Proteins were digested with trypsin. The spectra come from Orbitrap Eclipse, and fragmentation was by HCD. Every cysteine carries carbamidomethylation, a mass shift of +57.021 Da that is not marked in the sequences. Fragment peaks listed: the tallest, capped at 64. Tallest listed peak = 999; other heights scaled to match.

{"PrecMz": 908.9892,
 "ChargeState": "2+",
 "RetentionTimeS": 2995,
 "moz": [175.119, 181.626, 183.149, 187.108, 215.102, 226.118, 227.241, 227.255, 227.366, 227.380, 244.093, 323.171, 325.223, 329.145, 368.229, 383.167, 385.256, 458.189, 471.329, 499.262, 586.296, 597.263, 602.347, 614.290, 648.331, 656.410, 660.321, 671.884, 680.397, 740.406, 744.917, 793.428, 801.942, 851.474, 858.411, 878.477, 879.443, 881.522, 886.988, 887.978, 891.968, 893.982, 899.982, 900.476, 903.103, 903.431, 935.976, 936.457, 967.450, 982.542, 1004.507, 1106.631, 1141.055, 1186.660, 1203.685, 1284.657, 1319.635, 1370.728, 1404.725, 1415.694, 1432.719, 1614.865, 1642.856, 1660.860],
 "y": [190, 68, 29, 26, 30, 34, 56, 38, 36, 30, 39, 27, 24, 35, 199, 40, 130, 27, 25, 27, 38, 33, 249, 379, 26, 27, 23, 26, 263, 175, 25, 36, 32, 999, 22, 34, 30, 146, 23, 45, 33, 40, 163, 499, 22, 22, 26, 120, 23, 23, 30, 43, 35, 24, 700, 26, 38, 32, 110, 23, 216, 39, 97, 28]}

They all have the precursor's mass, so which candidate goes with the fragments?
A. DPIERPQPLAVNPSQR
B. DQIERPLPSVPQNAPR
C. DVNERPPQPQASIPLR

Choose C, DVNERPPQPQASIPLR. b and y ions that find a matching peak: 3 for A, 4 for B and 20 for C.

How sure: very strong
Identified fragments: 175.119: y1, 187.108: a2, 215.102: b2, 226.118: int. PQ, 244.093: int. NE, 323.171: int. PPQ, 329.145: b3, 368.229: y3-NH3, 385.256: y3, 458.189: b4, 499.262: int. VNER, 586.296: a5, 597.263: b5-NH3, 602.347: y11²⁺, 614.290: b5, 656.410: y6, 660.321: b12²⁺, 671.884: y12-NH3²⁺, 680.397: y12²⁺, 744.917: y13²⁺, 793.428: y14-NH3²⁺, 801.942: y14²⁺, 851.474: y15²⁺, 881.522: y8, 899.982: p-H2O²⁺, 900.476: p-NH3²⁺, 936.457: b8, 1106.631: y10, 1186.660: y11-NH3, 1203.685: y11, 1319.635: b12, 1404.725: a13, 1415.694: b13-NH3, 1432.719: b13, 1614.865: a15, 1642.856: b15